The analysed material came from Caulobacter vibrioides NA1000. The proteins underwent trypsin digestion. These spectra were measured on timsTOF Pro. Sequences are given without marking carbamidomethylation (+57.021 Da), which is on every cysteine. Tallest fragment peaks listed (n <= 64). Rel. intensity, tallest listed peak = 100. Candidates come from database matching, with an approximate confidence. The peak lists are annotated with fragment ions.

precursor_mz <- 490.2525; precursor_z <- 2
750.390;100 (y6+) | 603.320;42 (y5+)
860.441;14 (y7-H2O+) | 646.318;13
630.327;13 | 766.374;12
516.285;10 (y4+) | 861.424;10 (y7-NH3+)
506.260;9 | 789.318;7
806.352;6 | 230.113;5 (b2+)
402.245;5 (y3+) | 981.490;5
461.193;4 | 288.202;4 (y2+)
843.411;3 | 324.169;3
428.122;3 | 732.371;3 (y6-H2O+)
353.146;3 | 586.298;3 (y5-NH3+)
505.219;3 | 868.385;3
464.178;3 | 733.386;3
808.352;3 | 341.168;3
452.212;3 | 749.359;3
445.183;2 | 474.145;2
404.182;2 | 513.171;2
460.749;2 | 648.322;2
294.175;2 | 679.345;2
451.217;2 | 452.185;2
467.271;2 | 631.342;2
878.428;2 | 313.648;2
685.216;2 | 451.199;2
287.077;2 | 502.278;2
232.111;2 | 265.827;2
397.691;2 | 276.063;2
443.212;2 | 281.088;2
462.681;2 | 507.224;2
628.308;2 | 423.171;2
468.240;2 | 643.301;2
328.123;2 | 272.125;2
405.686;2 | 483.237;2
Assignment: TQFSNNIR
Confidence: very high
Modifications: none
Molecular formula: C41H66N14O14
Theoretical neutral mass: 978.4883 Da
Backbone bonds with an ion: 5 of 7
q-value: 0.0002
Species: Caulobacter vibrioides